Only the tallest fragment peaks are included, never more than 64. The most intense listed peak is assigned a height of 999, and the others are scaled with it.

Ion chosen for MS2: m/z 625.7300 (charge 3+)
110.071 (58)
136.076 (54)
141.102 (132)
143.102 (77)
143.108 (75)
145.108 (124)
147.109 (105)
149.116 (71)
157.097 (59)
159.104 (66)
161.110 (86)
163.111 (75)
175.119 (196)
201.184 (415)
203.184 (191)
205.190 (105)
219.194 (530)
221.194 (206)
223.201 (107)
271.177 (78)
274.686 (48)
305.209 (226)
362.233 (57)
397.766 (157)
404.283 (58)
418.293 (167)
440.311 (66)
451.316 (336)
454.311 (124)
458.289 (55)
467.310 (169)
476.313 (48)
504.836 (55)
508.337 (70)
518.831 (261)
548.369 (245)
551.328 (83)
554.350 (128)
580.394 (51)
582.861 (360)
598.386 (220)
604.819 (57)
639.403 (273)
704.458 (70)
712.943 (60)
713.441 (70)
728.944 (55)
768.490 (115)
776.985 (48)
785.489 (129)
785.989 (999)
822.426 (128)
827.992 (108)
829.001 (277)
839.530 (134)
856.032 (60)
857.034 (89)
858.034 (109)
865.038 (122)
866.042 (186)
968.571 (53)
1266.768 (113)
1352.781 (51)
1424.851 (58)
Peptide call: (+304.21)-GK(+304.21)LEAGIFK(+304.21), probability 0.99
PTMs: an iTRAQ 8-plex tag on the N-terminus, an iTRAQ 8-plex tag on K2 and an iTRAQ 8-plex tag on K9
Precursor error: -4.0 ppm
Cleavages seen: 8 of 8
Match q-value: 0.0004
Species: Phaeodactylum tricornutum
Neutral mass: 1874.168 Da
What each peak is: y1+ at 451.316, y2+ at 598.386, y4+ at 768.490, y5+ at 839.530, y6+ at 968.571, b1+ at 362.233, b2++ at 397.766, b3++ at 454.311, b4++ at 518.831, b5++ at 554.350, b6++ at 582.861, b7++ at 639.403, b8+ at 1424.851, b8++ at 712.943, intact tag at 305.209, b8++ isotope at 713.441

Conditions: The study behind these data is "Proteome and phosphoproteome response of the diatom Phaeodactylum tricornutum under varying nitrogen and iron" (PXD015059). The sample derives from Phaeodactylum tricornutum. Sample conditions: material: cells. Proteolysis: trypsin. MS used: LTQ Orbitrap Velos.